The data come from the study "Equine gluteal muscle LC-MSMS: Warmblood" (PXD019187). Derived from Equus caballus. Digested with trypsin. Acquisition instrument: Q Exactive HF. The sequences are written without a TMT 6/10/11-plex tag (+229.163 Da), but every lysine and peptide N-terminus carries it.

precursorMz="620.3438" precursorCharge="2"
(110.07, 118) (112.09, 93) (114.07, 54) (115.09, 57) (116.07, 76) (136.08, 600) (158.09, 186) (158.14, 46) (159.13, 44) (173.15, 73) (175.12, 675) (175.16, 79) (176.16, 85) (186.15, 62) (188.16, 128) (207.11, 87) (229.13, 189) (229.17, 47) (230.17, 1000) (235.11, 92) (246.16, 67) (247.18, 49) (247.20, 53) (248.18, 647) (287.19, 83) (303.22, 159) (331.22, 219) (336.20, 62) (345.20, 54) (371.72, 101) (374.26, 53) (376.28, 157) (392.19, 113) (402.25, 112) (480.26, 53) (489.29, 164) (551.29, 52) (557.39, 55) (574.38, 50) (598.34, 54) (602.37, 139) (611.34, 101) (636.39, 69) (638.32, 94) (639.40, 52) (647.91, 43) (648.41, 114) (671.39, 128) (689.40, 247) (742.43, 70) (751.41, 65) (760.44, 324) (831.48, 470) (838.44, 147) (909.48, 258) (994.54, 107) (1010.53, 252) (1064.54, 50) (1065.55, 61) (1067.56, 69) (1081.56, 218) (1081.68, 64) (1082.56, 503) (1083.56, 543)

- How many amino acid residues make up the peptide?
  Its length is 10 residues.

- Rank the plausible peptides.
    TASLSAAYAR (confident)

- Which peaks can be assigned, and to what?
  intact tag	230.17
y1	175.12
Imm-Y	136.08
b7	831.48
b6	760.44
y9	909.48
b5	689.40
b1	331.22
y2-NH3	229.13
y1-NH3	158.09
b3	489.29
a1	303.22
y8	838.44
b4	602.37
b5-H2O	671.39
y3-NH3	392.19
b2	402.25
b8	994.54
precursor-H2O^2	611.34
y6	638.32
Imm-R-NH3	112.09
int(AY)	235.11
int(AY-CO)	207.11
b6-H2O	742.43
y2	246.16
y7	751.41
a2	374.26
y4	480.26
y5	551.29
a4	574.38

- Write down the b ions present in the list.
  b1, b2, b3, b4, b5, b6, b7 and b8.

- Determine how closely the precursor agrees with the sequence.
  From the calculated m/z, 620.3484, an error of -7.4 ppm follows.

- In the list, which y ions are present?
  y1, y2, y4, y5, y6, y7, y8 and y9.